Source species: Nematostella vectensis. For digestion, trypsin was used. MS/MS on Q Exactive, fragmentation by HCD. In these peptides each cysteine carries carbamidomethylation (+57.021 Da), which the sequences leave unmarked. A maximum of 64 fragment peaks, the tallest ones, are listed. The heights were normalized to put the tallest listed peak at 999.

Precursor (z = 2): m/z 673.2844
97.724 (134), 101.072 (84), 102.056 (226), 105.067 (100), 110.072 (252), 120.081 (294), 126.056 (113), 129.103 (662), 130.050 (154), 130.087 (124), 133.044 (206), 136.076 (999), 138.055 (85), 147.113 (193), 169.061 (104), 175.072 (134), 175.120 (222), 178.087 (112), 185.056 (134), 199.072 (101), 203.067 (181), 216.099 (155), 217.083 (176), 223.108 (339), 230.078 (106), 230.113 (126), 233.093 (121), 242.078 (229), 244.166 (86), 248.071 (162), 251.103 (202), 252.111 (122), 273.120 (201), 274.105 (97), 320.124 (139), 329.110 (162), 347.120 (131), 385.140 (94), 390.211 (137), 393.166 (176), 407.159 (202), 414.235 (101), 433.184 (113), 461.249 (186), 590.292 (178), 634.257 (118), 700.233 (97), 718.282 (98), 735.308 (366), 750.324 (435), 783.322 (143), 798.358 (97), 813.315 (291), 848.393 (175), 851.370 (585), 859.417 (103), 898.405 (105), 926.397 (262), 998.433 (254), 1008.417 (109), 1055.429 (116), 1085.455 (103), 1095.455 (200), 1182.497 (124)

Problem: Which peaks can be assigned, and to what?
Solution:
110.072,imm(H)
133.044,imm(C(cam))
136.076,imm(Y)
223.108,a2
233.093,b2-H2O
251.103,b2
320.124,b3-H2O
433.184,y3
634.257,y5
718.282,y6-NH3
735.308,y6
848.393,y7
1008.417,y8
1095.455,y9
1182.497,y10

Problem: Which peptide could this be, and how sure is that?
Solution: YSSCITSNHNY (prob. 0.99)

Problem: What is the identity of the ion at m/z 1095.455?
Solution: Ion y9 is the peak at m/z 1095.455: the last 9 residues (SCITSNHNY), charge 1+.